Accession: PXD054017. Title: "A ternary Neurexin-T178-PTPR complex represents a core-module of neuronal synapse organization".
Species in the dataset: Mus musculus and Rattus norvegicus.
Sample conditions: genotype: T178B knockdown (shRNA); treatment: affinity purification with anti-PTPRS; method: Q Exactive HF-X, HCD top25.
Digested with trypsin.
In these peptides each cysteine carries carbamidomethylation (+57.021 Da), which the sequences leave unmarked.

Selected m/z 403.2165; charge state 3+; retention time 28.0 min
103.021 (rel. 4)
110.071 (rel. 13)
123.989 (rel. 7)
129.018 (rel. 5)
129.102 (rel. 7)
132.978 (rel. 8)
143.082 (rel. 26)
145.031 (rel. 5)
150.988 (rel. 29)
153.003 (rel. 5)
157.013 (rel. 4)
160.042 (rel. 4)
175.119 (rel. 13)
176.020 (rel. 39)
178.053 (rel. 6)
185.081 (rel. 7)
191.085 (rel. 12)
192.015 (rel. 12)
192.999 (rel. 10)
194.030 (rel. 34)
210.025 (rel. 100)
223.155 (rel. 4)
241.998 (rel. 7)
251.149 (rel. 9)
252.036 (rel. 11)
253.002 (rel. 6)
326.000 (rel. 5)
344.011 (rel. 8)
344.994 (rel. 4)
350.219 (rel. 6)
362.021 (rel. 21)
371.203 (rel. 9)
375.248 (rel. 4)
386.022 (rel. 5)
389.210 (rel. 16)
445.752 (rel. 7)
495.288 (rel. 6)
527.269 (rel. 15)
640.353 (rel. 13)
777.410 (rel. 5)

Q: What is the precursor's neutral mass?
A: By the relation M = (m/z − 1.00728) × 3, M is 1206.628 Da.

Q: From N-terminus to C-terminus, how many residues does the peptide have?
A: The peptide is 10 residues long.

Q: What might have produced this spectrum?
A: SMVLHLHSQR
Probability: 0.99

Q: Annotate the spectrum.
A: 110.071 imm(H) | 175.119 y1 | 191.085 a2 | 389.210 y6(2+) | 445.752 y7(2+) | 495.288 y8(2+) | 527.269 y4 | 640.353 y5 | 777.410 y6

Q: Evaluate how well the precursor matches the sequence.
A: We calculate m/z 403.2170, so the error is -1.2 ppm.

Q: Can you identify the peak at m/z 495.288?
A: You are looking at y8(2+) at m/z 495.288, which corresponds to the last 8 residues (VLHLHSQR), charge 2+.

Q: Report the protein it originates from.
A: Teneurin-4 (Tenm4, Q3UHK6, Mus musculus), residues 1934 to 1943; number of other genes with the same peptide: 1.